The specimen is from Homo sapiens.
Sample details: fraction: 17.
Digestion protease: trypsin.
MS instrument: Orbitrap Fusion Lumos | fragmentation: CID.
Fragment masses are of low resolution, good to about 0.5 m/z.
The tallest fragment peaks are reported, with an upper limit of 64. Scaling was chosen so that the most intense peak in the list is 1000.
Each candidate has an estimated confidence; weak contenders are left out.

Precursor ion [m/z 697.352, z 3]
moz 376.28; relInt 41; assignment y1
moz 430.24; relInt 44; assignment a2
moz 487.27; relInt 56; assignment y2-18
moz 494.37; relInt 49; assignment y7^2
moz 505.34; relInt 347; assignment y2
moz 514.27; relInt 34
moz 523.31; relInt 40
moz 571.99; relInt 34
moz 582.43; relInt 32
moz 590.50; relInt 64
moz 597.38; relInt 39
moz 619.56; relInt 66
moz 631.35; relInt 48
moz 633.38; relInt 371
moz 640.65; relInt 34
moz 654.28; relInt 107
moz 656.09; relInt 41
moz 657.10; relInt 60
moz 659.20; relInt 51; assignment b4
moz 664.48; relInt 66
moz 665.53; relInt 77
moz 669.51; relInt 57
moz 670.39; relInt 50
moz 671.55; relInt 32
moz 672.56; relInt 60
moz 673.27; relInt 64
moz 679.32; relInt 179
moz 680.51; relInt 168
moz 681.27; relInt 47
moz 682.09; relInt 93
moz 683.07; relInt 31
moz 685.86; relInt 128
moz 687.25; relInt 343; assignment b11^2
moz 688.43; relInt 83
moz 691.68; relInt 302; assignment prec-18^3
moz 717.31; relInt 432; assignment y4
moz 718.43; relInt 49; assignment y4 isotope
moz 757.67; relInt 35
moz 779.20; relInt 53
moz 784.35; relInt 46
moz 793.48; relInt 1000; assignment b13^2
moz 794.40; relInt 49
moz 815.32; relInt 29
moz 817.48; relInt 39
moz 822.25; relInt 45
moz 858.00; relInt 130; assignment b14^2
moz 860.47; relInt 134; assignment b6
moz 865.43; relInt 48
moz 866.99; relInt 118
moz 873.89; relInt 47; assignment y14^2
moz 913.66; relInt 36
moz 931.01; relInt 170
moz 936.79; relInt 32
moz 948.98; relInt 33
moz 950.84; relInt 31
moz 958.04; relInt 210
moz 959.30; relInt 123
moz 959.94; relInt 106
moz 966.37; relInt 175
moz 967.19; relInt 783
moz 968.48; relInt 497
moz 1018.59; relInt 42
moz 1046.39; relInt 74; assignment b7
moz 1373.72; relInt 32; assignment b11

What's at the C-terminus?
Lysine, i.e. K.

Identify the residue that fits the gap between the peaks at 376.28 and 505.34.
The gap amounts to 129.06; the matching residue is glutamate (E) at residue mass 129.04.

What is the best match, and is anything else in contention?
[TMT6plex]-NNNSSNWGGGRPDEK[TMT6plex]
ID confidence: 0.99